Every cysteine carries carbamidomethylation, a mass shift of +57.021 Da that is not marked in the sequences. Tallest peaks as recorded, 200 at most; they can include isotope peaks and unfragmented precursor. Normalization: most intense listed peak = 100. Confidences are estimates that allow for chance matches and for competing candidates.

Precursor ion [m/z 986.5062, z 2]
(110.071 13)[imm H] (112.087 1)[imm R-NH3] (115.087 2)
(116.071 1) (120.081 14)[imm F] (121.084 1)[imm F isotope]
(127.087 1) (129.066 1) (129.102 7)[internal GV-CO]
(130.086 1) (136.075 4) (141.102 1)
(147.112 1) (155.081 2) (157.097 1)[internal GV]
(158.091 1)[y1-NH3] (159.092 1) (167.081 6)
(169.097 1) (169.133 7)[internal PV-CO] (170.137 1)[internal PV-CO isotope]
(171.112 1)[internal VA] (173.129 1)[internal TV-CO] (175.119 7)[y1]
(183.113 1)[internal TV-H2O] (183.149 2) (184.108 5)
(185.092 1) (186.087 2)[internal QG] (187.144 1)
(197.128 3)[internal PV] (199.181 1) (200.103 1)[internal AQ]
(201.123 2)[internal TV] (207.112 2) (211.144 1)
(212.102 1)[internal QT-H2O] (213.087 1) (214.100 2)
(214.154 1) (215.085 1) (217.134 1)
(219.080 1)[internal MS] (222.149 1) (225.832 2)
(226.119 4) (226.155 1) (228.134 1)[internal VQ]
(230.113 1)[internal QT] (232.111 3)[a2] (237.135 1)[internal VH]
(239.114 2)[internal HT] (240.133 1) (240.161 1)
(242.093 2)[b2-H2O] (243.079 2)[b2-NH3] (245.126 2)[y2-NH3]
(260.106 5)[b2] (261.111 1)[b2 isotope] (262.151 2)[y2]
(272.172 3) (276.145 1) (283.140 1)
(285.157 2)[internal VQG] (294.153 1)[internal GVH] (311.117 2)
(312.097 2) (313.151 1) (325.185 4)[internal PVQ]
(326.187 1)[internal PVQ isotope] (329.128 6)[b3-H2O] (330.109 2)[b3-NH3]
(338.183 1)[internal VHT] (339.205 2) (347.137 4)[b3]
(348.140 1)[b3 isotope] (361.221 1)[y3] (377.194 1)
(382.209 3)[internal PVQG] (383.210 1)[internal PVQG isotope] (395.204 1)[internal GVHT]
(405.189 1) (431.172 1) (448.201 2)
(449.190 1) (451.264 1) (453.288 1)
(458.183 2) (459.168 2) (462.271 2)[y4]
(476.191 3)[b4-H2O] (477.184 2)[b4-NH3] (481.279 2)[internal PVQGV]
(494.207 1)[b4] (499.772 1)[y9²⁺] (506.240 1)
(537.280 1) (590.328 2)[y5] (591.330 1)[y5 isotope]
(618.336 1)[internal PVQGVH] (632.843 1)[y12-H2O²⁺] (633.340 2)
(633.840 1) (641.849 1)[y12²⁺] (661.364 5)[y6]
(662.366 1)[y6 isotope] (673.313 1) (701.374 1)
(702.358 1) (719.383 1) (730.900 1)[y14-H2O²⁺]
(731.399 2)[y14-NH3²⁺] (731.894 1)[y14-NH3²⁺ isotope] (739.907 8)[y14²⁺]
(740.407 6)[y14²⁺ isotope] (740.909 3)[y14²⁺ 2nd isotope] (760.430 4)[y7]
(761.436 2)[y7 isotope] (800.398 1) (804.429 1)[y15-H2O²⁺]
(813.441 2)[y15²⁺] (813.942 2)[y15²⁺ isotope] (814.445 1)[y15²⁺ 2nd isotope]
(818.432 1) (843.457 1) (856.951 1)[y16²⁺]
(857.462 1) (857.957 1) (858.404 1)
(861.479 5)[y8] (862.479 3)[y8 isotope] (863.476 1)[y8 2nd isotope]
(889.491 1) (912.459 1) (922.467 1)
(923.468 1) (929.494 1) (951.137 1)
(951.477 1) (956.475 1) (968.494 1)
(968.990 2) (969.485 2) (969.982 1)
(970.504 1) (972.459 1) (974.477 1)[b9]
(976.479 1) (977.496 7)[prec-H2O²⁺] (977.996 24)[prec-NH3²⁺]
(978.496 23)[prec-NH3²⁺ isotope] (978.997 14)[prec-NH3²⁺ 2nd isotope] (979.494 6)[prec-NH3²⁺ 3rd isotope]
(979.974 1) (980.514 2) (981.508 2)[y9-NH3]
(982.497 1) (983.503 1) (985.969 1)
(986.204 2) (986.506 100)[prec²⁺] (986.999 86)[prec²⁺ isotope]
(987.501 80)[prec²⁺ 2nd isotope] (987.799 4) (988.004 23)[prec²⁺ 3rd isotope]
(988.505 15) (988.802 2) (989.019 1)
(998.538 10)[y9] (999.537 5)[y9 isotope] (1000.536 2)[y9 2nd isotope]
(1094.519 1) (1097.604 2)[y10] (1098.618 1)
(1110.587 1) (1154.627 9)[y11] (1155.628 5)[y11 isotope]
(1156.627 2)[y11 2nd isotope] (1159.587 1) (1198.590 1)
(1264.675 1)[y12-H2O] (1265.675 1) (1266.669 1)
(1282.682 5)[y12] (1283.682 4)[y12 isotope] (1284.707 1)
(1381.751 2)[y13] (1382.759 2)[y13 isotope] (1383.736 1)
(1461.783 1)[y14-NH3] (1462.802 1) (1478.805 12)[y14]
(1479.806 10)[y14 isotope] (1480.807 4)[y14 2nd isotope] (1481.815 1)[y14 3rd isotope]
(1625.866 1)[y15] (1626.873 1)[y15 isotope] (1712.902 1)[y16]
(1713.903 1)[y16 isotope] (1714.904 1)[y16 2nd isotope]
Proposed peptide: QMSFPVQGVHTVAQTVSR
Match confidence: 99%
Mods: none
Organism: Homo sapiens
Precursor neutral mass: 1970.998 Da
Peptide ends: one end was not made by the enzyme

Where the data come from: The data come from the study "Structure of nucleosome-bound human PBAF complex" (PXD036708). The sample analysed here came from Homo sapiens. Experimental condition: strain: Expi293F; material: purified recombinant PBAF complex bound to acetylated nucleosome; treatment: DSS cross-linking with ADP-BeF3. Protein digestion was performed with trypsin. Acquisition details: instrument Q Exactive, fragmentation HCD.